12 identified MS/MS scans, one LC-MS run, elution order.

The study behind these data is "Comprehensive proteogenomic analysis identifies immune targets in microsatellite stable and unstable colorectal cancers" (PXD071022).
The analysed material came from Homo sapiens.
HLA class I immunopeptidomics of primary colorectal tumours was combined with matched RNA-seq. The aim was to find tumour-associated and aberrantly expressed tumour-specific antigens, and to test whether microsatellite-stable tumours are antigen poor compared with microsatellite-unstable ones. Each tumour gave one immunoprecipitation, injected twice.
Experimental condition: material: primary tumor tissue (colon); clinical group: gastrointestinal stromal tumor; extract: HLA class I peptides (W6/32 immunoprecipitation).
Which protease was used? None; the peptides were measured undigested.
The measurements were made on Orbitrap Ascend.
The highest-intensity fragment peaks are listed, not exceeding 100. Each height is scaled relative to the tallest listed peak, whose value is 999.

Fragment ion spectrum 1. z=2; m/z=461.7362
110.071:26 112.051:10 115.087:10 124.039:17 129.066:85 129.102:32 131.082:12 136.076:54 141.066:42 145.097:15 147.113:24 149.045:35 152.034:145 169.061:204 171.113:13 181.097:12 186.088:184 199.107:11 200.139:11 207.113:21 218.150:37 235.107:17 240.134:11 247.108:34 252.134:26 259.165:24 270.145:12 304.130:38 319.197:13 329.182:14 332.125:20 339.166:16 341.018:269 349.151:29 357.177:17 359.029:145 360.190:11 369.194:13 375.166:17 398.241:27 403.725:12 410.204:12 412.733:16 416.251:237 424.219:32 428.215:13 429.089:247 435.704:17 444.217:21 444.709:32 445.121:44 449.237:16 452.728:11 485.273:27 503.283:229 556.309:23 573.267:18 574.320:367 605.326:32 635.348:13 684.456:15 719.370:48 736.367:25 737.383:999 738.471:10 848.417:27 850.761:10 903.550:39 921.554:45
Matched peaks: y1 147.113 | y2 218.150 | y3 319.197 | y4 416.251 | y5 503.283 | y6 574.320 | y7 737.383 | y7++ 369.194 | b2 186.088 | b3 349.151 | y1-H2O 129.102 | y2-H2O 200.139 | y4-H2O 398.241 | y5-H2O 485.273 | y6-H2O 556.309 | y7-H2O 719.370 | y7-H2O++ 360.190 | y8-NH3 848.417 | y8-H2O++ 424.219 | b2-NH3 169.061 | b3-NH3 332.125 | parent-H2O++ 452.728 | PT-CO internal 171.113 | PT-H2O internal 181.097 | PT internal 199.107 | YA-CO internal 207.113 | YA internal 235.107 | PTA-H2O internal 252.134 | PTA internal 270.145 | ASPT internal 357.177 | imm Y 136.076
Candidate peptides:
1) GQYASPTAK (almost certain)
Modifications: none; Elemental formula: C40H63N11O14; Mass error: +2.4 ppm; Matched intensity: 64%; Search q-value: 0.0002

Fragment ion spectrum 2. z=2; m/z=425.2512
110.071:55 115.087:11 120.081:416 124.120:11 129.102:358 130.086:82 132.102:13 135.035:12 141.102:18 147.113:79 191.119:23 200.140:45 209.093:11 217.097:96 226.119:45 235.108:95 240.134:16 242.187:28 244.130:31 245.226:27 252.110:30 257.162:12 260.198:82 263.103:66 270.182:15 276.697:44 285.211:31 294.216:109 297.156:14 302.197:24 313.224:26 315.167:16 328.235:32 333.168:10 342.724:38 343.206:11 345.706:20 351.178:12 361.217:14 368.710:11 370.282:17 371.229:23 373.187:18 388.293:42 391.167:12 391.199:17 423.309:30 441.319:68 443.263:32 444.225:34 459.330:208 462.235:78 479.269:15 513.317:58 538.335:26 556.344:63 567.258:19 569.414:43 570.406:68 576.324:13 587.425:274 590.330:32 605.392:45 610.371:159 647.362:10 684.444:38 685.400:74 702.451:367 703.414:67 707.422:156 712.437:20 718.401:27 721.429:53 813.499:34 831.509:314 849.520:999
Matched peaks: y1 132.102 | y4 371.229 | y7 712.437 | b2 252.110 | b3 351.178 | b4 479.269 | b5 576.324 | b6 647.362 | b7 718.401 | b3-H2O 333.168 | imm H 110.071
Candidate peptides:
1) HNVKPAAL (highly likely)
Modifications: none; Elemental formula: C38H64N12O10; Mass error: +1.2 ppm; Matched intensity: 4%; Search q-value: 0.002

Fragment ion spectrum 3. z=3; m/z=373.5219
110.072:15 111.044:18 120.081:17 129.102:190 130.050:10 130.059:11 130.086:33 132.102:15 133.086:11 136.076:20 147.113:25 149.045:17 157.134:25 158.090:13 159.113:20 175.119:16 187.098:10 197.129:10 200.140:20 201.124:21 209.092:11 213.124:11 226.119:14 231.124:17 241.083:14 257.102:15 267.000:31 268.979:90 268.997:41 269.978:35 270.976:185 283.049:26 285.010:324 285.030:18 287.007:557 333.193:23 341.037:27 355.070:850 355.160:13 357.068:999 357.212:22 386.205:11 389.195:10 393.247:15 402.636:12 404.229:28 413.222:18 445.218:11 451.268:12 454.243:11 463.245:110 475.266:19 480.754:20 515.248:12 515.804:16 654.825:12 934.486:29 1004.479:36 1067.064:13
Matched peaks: y2 333.193 | y3 404.229 | y4 475.266 | b3 386.205 | b4 515.248 | b2-H2O++ 120.081
Candidate peptides:
1) KQEEEAAKW (highly likely)
Modifications: none; Elemental formula: C49H75N13O17; Mass error: +3.1 ppm; Matched intensity: 3%; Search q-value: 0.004

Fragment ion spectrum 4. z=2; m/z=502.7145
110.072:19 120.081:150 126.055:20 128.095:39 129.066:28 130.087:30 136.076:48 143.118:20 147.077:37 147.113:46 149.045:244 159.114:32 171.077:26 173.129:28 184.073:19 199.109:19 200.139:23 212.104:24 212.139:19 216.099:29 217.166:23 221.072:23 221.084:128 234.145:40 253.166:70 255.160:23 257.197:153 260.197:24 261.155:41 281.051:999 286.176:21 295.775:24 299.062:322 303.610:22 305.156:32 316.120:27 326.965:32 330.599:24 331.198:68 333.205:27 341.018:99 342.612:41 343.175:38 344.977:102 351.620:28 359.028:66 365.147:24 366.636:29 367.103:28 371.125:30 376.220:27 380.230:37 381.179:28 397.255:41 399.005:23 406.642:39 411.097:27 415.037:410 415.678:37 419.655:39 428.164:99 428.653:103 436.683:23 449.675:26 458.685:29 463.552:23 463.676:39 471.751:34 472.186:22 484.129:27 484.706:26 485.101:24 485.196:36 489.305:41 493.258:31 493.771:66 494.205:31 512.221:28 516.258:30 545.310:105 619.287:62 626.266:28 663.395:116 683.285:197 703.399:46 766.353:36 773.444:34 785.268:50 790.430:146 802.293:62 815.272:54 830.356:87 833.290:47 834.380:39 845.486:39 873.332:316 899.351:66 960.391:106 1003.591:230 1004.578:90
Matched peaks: y1 147.113 | y2 234.145 | y3 381.179 | y4 512.221 | y5 626.266 | y6 683.285 | y7 830.356 | y7++ 415.678 | y1-NH3 130.087 | y6-CH4SO 619.287 | y7-CH4SO 766.353 | a2 147.077 | parent-NH3++ 494.205 | imm F 120.081
Candidate peptides:
1) SSFGNMM[Oxidation]SK (highly likely)
2) SSFGNM[Oxidation]MSK (less likely)
Too few site-determining ions to place the modification firmly.
Modifications: oxidation on M7; Elemental formula: C40H65N11O15S2; Mass error: +4.1 ppm; Matched intensity: 12%; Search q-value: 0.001
Likely also present: NTSDVISAAK (2+, m/z 503.26): b2 216.099 | y4 376.220 | y5 489.305 | y7 703.399 | y8 790.430

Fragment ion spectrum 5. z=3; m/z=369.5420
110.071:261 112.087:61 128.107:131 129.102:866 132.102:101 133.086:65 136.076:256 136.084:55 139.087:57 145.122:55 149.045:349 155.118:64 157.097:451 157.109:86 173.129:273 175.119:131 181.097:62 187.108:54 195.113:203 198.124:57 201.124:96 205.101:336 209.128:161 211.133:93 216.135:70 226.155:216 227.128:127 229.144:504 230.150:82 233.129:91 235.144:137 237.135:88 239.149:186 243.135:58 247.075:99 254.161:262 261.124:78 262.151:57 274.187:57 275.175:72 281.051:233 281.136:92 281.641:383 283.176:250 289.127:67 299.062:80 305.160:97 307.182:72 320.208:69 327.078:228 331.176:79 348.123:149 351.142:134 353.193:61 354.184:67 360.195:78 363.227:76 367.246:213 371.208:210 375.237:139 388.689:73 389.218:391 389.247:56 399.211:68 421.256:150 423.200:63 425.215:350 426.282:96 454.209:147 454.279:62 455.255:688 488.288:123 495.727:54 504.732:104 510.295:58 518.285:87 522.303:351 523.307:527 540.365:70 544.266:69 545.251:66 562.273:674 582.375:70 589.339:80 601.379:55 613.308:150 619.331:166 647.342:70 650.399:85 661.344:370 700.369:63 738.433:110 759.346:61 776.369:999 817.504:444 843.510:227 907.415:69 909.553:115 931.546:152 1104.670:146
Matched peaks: y1 132.102 | y4 518.285 | y5 619.331 | b2 226.155 | b3 389.218 | b3++ 195.113 | b4 488.288 | b5 589.339 | y2-H2O 243.135 | b2-NH3 209.128 | b3-H2O 371.208 | imm Y 136.076
Candidate peptides:
1) KPYVTKEEL (highly likely)
Modifications: none; Elemental formula: C51H83N11O16; Mass error: +2.0 ppm; Matched intensity: 12%; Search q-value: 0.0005
Likely also present: RPLSKTVRF (3+, m/z 368.56): b2 254.161 | b3 367.246 | y3 421.256 | b4 454.279 | y4 522.303 | b5 582.375 | y5 650.399

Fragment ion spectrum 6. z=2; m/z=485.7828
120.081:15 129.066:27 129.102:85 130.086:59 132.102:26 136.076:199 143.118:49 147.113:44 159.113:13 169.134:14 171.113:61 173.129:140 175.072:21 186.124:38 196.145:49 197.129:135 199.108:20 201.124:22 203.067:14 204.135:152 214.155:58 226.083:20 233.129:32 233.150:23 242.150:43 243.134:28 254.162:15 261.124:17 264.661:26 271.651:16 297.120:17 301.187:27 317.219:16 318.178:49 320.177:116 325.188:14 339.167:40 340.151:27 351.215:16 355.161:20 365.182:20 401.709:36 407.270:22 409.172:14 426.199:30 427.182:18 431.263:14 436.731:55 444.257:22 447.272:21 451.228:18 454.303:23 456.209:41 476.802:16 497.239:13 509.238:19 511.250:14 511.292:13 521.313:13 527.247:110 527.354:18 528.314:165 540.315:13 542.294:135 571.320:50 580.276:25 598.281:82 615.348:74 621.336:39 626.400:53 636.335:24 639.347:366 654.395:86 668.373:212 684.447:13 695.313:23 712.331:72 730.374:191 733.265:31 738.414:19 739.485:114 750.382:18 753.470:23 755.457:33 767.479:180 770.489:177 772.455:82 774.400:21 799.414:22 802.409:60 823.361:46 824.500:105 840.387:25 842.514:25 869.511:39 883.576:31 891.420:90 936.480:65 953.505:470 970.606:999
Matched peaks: y1 132.102 | y2 233.150 | y7 772.455 | y8 869.511 | b2 199.108 | b5 511.292 | b6 639.347 | b6++ 320.177 | b7 738.414 | b6-H2O 621.336 | a2 171.113
Candidate peptides:
1) TPPKSQVTL (highly likely)
Modifications: none; Elemental formula: C43H75N11O14; Mass error: +1.6 ppm; Matched intensity: 12%; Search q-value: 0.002
Likely also present: QIDSPLNGK (2+, m/z 486.26): y1 147.113 | y2 204.135 | b2 242.150 | y3 318.178 | y4 431.263 | y5 528.314 | y6 615.348 | y7 730.374

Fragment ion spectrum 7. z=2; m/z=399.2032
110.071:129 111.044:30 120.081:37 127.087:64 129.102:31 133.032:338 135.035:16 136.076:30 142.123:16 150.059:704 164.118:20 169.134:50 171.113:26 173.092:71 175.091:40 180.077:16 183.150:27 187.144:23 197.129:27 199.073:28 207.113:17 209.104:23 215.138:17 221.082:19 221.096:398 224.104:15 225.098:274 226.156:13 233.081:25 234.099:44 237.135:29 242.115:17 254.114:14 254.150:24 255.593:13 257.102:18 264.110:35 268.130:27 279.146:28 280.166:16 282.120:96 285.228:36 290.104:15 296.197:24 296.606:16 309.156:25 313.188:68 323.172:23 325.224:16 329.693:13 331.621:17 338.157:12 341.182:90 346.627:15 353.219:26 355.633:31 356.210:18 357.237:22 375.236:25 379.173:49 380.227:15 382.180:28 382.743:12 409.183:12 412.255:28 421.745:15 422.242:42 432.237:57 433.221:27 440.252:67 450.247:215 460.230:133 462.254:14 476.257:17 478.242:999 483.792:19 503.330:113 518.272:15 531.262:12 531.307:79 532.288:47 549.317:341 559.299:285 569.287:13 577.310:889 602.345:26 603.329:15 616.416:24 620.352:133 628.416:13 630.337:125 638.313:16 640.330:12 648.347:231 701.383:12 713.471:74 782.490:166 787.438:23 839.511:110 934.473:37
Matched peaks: y1 150.059 | y2 221.096 | b2 225.098 | b3 282.120 | b4 379.173 | b5 478.242 | b6 577.310 | b7 648.347 | b3-H2O 264.110 | b5-H2O 460.230 | b6-H2O 559.299 | b7-H2O 630.337 | a5 450.247 | a6 549.317 | a7 620.352 | PV-CO internal 169.134 | VA internal 171.113 | PV internal 197.129 | SGP-H2O internal 224.104 | SGP internal 242.115 | GPV internal 254.150 | PVV internal 296.197 | SGPV internal 341.182 | GPVV internal 353.219 | imm H 110.071
Candidate peptides:
1) HSGPVVAM (almost certain)
Modifications: none; Elemental formula: C34H56N10O10S; Mass error: +2.1 ppm; Matched intensity: 67%; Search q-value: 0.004

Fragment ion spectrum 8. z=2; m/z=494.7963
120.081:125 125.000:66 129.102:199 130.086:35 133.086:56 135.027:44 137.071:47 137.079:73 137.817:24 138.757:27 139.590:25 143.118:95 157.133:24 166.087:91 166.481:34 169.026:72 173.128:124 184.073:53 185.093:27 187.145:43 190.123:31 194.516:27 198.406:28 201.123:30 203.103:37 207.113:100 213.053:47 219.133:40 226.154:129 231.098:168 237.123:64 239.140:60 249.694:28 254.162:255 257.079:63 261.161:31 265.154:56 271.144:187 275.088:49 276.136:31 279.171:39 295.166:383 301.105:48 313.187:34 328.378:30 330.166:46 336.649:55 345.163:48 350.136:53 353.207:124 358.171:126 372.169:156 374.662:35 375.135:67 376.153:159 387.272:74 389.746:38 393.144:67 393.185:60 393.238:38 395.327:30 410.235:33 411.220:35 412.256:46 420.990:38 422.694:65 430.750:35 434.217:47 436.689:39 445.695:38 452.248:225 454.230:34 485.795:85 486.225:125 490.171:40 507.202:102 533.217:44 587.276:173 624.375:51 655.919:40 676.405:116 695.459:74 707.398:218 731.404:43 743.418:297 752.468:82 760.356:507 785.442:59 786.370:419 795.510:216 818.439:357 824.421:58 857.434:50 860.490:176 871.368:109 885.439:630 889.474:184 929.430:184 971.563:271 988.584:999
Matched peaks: y1 166.087 | y2 237.123 | y6 676.405 | y8 860.490 | y8++ 430.750 | b2 226.154 | b3 313.187 | b7 752.468 | b8++ 412.256 | b5-NH3++ 261.161 | parent-H2O++ 485.795 | parent 988.584 | imm F 120.081
Candidate peptides:
1) KPSPKTIAF (highly likely)
Modifications: none; Elemental formula: C47H77N11O12; Mass error: +2.8 ppm; Matched intensity: 19%; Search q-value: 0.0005

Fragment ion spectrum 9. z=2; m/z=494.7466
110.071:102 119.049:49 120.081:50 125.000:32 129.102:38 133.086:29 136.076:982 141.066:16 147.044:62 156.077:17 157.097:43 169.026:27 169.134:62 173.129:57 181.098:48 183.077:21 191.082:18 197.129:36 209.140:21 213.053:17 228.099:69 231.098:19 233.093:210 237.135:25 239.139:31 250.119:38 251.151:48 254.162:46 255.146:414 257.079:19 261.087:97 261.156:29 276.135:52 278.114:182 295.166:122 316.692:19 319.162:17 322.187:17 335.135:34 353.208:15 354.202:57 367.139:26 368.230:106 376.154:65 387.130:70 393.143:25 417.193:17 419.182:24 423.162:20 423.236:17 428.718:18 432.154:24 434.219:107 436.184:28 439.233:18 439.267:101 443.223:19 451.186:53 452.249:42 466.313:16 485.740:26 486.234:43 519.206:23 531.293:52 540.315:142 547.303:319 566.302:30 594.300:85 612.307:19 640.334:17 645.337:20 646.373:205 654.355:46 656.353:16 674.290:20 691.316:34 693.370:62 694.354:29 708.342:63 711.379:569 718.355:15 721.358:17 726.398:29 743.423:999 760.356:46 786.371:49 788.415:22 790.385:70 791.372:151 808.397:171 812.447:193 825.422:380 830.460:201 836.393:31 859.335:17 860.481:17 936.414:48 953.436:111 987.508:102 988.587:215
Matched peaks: y2 255.146 | y3 368.230 | y4 439.267 | y5 540.315 | y6 654.355 | y7 711.379 | y8 825.422 | b2 278.114 | b3 335.135 | y2-H2O 237.135 | y7-H2O 693.370 | y7-NH3 694.354 | y8-NH3 808.397 | b2-NH3 261.087 | b4-NH3 432.154 | a2 250.119 | parent-H2O++ 485.740 | parent-NH3++ 486.234 | LH internal 251.151 | ALH internal 322.187 | TALH internal 423.236 | imm H 110.071 | imm Y 136.076
Candidate peptides:
1) YNGNTALHV (almost certain)
Modifications: none; Elemental formula: C43H65N13O14; Mass error: +1.3 ppm; Matched intensity: 42%; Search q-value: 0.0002

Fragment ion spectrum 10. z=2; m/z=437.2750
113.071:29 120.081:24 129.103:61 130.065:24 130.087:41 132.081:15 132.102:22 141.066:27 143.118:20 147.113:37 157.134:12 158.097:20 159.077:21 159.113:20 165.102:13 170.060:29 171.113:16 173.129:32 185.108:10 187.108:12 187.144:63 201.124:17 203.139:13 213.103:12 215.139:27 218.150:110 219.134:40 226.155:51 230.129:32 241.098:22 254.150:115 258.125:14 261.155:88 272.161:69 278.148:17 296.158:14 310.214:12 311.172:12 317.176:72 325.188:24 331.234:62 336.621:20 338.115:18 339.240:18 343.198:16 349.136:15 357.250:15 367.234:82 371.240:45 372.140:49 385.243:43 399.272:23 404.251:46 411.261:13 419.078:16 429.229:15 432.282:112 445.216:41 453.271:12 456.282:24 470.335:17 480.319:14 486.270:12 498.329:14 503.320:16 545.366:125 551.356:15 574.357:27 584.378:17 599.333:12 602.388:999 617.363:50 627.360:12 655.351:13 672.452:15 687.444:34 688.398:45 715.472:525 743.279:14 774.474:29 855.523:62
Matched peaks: y1 147.113 | y2 218.150 | y3 331.234 | y4 432.282 | y5 545.366 | y6 602.388 | y7 715.472 | b2 159.077 | b3 272.161 | y1-H2O 129.103 | y1-NH3 130.087 | y2-NH3 201.124 | y6-H2O 584.378 | b2-H2O 141.066 | b3-H2O 254.150 | b4-H2O 311.172 | IG-CO internal 143.118 | IG internal 171.113 | TI-CO internal 187.144 | TI internal 215.139 | TIGL internal 385.243
Candidate peptides:
1) GTIGLTIAK (almost certain)
Modifications: none; Elemental formula: C39H72N10O12; Mass error: +2.7 ppm; Matched intensity: 62%; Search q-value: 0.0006
Likely also present: VSLGLAVSK (2+, m/z 437.28): b2 187.108 | y4 404.251 | y6 574.357 | y7 687.444 | y8 774.474

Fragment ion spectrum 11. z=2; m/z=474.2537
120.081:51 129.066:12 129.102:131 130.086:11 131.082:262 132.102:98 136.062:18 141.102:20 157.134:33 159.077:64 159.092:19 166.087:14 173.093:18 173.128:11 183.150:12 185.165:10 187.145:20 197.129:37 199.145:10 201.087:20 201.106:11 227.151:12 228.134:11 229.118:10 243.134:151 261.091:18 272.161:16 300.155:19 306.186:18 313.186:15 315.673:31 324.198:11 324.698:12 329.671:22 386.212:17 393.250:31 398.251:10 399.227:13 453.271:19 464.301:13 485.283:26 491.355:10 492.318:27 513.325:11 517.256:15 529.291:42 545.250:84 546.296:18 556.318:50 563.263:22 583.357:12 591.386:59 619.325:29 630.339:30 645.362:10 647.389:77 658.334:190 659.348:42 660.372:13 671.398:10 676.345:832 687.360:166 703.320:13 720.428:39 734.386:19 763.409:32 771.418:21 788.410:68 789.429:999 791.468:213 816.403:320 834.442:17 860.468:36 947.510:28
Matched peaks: y1 132.102 | y5 619.325 | y6 676.345 | y7 789.429 | y8 860.468 | b2 159.077 | b3 272.161 | b5 485.283 | b6 556.318 | b7 687.360 | b8 816.403 | y2-H2O 243.134 | y6-H2O 658.334 | y6-H2O++ 329.671 | y7-H2O 771.418 | y7-H2O++ 386.212 | a2 131.082 | a8 788.410 | ME internal 261.091 | AIGR internal 398.251
Candidate peptides:
1) SAIGRAMEL (almost certain)
Modifications: none; Elemental formula: C39H70N12O13S; Mass error: +2.4 ppm; Matched intensity: 69%; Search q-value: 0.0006
Likely also present: GVAEVVFVK (2+, m/z 474.28): b3 228.134 | y3 393.250 | y4 492.318 | y5 591.386 | y6 720.428 | y7 791.468

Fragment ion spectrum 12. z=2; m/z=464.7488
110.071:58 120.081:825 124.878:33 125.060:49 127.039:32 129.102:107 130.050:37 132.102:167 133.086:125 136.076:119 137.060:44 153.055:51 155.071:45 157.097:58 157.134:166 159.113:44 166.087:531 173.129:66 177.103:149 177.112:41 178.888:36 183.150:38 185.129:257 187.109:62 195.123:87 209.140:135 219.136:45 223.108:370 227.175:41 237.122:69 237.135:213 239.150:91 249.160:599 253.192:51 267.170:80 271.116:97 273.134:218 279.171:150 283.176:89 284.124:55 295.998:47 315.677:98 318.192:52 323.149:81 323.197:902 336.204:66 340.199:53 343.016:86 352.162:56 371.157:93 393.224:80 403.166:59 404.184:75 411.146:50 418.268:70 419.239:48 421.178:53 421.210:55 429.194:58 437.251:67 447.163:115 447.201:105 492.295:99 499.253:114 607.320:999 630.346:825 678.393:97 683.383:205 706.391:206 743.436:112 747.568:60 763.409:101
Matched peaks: y1 166.087 | y2 223.108 | b2 237.135 | b3 336.204 | b4 393.224 | b5 492.295 | b6 607.320 | b7 706.391 | b8 763.409 | b3-H2O 318.192 | a2 209.140 | a7 678.393 | imm H 110.071 | imm F 120.081
Candidate peptides:
1) HVVGVDVGF (almost certain)
Modifications: none; Elemental formula: C43H65N11O12; Mass error: +1.8 ppm; Matched intensity: 36%; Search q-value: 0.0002